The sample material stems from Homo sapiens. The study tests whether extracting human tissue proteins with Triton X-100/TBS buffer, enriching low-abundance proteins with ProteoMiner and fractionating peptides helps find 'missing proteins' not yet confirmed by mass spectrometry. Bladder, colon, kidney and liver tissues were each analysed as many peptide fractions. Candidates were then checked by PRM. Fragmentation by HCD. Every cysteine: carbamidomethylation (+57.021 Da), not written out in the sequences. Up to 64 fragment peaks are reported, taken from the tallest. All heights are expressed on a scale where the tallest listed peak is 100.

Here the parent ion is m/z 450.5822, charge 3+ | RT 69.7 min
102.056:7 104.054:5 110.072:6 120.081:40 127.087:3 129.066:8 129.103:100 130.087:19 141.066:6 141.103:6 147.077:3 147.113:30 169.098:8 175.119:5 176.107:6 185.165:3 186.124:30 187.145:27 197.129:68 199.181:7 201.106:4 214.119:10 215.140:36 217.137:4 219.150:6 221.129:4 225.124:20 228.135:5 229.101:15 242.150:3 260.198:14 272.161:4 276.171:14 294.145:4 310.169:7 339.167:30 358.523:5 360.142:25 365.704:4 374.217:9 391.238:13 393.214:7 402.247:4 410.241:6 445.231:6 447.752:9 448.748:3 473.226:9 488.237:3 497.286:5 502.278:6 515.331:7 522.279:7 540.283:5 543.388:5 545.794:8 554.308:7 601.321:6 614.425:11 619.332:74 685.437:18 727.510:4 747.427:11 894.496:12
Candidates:
- ELNVFKPMMIK (99%)
Chemical formula: C62H104N14O15S2
Mass error: +0.1 ppm
Explained intensity: 68%
Protein match: Fumarate hydratase, mitochondrial (FH, P07954)
Taxon: Homo sapiens
Residues whose order the peaks leave open: E1-L2
Peak assignments:
102.056  a1
104.054  immonium M
120.081  immonium F
129.103  y1-H2O
130.087  y1-NH3
147.113  y1
186.124  internal NV-CO
201.106  internal PM-CO
214.119  internal NV
215.140  a2
225.124  b2-H2O
228.135  internal LN
229.101  internal PM
260.198  y2
276.171  internal FK
310.169  y5++
339.167  b3-H2O
360.142  internal PMM
365.704  y6-NH3++
374.217  y6++
391.238  y3
447.752  y7++
473.226  internal PMMI
488.237  internal KPMM
497.286  y8++
522.279  y4
545.794  y9-NH3++
554.308  y9++
619.332  y5
747.427  y6
894.496  y7